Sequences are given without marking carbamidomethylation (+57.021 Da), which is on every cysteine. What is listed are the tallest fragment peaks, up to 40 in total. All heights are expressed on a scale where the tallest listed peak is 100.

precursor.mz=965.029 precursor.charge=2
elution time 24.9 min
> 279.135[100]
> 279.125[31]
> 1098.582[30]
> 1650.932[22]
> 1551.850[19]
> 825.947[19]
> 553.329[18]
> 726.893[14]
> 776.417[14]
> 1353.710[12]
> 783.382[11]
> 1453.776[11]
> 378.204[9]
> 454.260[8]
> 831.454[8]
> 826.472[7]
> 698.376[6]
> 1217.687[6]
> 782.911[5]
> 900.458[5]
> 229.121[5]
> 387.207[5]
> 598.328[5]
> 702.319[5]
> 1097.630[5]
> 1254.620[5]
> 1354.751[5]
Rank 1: VVVPAM(+15.99)LGTDVPTGVVVPY
Estimated confidence: low
Measured neutral mass: 1928.043 Da
Assigned peaks:
mz,ion
279.135,y2 +PY
378.204,y3 +V
831.454,y8
1098.582,b11
1353.710,b14 +PTG
1551.850,b16 +VV
1650.932,b17 +V
454.260,PTGVV internal
553.329,PTGVVV internal

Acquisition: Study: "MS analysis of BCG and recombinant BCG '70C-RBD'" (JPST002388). Sample details: organism: Mycobacterium bovis BCG; medium: Sauton medium; extract: SDS-PAGE gel band, in-gel trypsin digest. Enzyme used for proteolysis: trypsin. These spectra were measured on TripleTOF 5600.